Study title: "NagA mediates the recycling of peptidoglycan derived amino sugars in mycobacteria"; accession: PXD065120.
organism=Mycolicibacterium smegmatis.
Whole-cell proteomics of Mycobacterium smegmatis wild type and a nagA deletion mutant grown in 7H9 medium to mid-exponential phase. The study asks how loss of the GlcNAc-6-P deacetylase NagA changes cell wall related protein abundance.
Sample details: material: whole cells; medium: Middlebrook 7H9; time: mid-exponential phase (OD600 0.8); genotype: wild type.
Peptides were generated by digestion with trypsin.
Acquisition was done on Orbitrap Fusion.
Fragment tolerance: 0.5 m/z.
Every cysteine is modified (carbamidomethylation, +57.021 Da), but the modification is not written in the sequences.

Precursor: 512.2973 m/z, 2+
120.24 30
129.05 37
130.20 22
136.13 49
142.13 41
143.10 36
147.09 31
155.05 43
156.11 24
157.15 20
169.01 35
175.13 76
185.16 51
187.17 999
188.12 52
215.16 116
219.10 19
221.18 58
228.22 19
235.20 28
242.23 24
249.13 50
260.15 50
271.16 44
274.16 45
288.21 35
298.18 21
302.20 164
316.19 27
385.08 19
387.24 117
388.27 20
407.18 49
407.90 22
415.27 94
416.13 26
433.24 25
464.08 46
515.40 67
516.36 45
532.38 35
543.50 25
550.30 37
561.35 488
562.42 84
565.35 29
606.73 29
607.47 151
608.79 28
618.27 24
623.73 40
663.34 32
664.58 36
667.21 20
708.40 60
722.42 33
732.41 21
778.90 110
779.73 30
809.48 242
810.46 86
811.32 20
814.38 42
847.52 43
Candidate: TITFPGFLK
Certainty: secure
Elemental formula: C51H78N10O12; Theoretical neutral mass: 1022.5801 Da; Error: -0.0 ppm; Bond coverage: 6 of 8; Source protein: DNA topoisomerase 1 (topA, A0R5D9); Protein positions: 456-464; Organism: Mycolicibacterium smegmatis; Observed mass: 1022.580 Da; Residues whose order the peaks leave open: T1-I2, P5-G6
Fragment assignments: 147.09 is y1, 260.15 is y2, 407.18 is y3, 561.35 is y5, 708.40 is y6, 809.48 is y7, 215.16 is b2, 316.19 is b3, 129.05 is y1-H2O, 242.23 is y2-H2O, 298.18 is b3-H2O, 187.17 is a2, 288.21 is a3, 562.42 is y5 iso1, 810.46 is y7 iso1